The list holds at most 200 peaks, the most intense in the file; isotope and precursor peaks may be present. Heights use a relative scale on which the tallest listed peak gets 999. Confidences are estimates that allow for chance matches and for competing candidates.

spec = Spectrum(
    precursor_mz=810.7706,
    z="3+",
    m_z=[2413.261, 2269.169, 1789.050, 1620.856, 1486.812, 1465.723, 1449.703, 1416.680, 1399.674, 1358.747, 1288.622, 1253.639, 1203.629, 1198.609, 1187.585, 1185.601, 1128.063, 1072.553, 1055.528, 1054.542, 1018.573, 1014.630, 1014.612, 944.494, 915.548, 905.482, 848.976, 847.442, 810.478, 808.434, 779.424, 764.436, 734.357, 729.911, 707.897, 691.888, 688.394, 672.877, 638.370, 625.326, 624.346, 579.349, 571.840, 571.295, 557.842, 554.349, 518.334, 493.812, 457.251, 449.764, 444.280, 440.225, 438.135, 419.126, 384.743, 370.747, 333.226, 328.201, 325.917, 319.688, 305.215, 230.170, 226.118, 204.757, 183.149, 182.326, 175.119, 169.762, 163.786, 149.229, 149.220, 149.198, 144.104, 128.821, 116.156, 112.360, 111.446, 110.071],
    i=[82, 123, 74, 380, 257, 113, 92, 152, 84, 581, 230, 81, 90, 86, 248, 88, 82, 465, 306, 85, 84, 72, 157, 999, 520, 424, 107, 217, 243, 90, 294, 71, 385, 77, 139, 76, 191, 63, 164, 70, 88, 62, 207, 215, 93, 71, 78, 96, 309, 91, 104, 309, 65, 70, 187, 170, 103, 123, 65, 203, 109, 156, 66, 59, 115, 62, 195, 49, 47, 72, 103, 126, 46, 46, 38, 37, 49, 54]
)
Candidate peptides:
* (+304.21)-RGHIFVQTDQPIYNPGQR	confident, 99%
Modified residues: a TMTpro tag on the N-terminus
Calculated monoisotopic mass: 2429.2889 Da
Mass error: +0.5 ppm
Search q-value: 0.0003
Peak annotations:
- 944.494: y8
- 1358.747: b9
- 915.548: b5
- 1072.553: y9
- 734.357: y6
- 440.225: y4-NH3
- 457.251: y4
- 1055.528: y9-NH3
- 1486.812: b10
- 1187.585: y10
- 1288.622: y11
- 847.442: y7
- 571.295: y5
- 571.840: b7++
- 319.688: b3-NH3++
- 175.119: y1
- 384.743: b4++
- 638.370: b3-NH3
- 1014.612: b6
- 1416.680: y12
- 328.201: b3++
- 305.215: cleaved tag
- 848.976: b12++
- 449.764: b5-NH3++
- 518.334: b2
- 226.118: QP internal
- 110.071: immonium H

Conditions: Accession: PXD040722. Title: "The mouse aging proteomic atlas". The sample was taken from Mus musculus. Sample conditions: strain: C57BL/6J; genotype: wild type; mixed in run: ages 6, 15, 24 and 30 months. The sample was digested using trypsin. Mass spectrometer used: Orbitrap Fusion Lumos.